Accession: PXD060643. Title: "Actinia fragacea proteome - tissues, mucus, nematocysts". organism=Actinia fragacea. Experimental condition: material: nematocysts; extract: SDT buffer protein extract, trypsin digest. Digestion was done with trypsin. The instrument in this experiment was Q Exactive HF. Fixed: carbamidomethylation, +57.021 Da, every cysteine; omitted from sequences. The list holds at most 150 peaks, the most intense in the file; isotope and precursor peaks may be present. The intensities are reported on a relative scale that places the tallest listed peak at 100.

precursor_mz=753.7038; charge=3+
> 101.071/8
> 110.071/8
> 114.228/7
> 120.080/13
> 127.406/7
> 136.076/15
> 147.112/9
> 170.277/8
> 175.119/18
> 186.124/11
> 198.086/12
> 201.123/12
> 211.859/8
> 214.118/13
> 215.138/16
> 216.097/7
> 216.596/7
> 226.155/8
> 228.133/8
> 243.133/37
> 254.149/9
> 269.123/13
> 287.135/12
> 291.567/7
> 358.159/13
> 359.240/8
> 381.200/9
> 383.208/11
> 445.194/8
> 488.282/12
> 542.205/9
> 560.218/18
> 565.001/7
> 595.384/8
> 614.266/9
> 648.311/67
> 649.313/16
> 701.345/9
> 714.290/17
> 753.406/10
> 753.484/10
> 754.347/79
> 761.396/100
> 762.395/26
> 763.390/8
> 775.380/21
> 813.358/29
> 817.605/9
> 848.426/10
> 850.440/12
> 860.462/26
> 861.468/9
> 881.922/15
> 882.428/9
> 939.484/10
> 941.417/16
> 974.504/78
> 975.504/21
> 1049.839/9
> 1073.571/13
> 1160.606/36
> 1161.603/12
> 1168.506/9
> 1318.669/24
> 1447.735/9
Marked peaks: y1 175.119, y3 359.240, y4 488.282, y5 648.311, y6 761.396, y6++ 381.200, y7 860.462, y8 974.504, y9 1073.571, y10 1160.606, y12 1318.669, y16++ 850.440, b2 243.133, b3 358.159, b4 445.194, b5 560.218, b7 714.290, b8 813.358, b9 941.417, b5-H2O 542.205, b12-H2O 1168.506, a2 215.138, int(VN-CO) 186.124, int(QS-H2O) 198.086, int(VN) 214.118, int(QS) 216.097, int(VQ) 228.133, int(PGV) 254.149, int(QSA-H2O) 269.123, int(QSA) 287.135, immonium Q 101.071, y5 isotope 649.313, y6 isotope 762.395, y7 isotope 861.468, y8 isotope 975.504, y10 isotope 1161.603
Best match: LEDSDPGVQSASVNVICELAR
Assignment confidence: confident
Also possible: none close
Chemical formula: C93H155N27O36S
Monoisotopic mass: 2258.0849 Da
Observed mass: 2258.090 Da